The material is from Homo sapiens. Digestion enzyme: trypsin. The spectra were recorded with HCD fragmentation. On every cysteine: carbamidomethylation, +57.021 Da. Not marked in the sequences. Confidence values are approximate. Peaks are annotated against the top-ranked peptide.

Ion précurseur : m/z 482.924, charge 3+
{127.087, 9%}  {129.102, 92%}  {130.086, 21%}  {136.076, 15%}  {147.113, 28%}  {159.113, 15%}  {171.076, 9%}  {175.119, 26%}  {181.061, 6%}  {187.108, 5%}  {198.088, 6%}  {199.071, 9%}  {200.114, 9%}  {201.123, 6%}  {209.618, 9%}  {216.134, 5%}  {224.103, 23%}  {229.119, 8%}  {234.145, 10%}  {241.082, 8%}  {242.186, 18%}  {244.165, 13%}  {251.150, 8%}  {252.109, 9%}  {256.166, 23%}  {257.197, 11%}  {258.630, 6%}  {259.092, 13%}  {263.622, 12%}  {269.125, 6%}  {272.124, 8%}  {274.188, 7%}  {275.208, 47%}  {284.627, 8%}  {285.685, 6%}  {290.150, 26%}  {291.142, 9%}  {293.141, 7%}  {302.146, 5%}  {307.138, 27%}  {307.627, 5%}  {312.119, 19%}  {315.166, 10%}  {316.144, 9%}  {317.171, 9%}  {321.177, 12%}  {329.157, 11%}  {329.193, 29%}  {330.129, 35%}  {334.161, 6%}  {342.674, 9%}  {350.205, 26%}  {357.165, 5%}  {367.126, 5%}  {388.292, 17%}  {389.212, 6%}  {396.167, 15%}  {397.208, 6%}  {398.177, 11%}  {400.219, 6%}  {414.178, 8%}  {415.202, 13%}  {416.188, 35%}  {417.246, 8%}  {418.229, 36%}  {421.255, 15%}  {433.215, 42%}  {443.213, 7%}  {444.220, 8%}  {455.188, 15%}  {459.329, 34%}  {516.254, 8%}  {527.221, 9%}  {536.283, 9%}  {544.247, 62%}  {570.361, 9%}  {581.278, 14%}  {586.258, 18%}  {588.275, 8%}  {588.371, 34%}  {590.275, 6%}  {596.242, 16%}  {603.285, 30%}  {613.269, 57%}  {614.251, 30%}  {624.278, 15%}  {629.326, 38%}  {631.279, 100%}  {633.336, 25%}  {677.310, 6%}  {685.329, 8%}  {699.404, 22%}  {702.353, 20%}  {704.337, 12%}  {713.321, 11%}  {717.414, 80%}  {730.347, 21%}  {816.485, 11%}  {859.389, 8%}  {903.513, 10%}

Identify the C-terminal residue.
It is lysine (K).

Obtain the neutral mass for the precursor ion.
It is 1445.750 Da, since (m/z − 1.00728) × 3 gives that value.

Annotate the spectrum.
y1 147.11
y2 275.21
y3 388.29
y4 459.33
y5 588.37
y6 717.41
y7 816.49
y8 903.51
b1 200.11
b2 329.16
b3 416.19
b4 544.25
b5 631.28
b5^2 316.14
b6 730.35
b7 859.39
y1-18 129.10
y1-17 130.09
y2-18 257.20
y5-18 570.36
y5-18^2 285.69
y6-18 699.40
y6-18^2 350.21
b3-18 398.18
b4-17 527.22
b4-18^2 263.62
b5-18 613.27
b5-17 614.25
b5-18^2 307.14
b5-17^2 307.63
b6-17 713.32
b6-17^2 357.17
a4 516.25
a5 603.29
a6 702.35
int SV-28 159.11
int SV 187.11
int VE-28 201.12
int VE 229.12
int EE-18 241.08
int LK 242.19
int EE 259.09
int EEA-18 312.12
int QSV 315.17
int EEA 330.13
int EEAL 443.21

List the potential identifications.
(carb)-RESQSVEEALKK
Reliability: firm, 99%
Other candidates: none close

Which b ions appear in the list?
b1, b2, b3, b4, b5, b6 and b7.

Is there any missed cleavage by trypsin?
Missed sites: 2, after R1 and K11.

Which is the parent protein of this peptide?
GMP synthase [glutamine-hydrolyzing] (GMPS, P49915), residues 278 to 289.

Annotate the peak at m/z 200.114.
The ion b1 gives the peak at m/z 200.114; it corresponds to the first residue (R), charge 1+.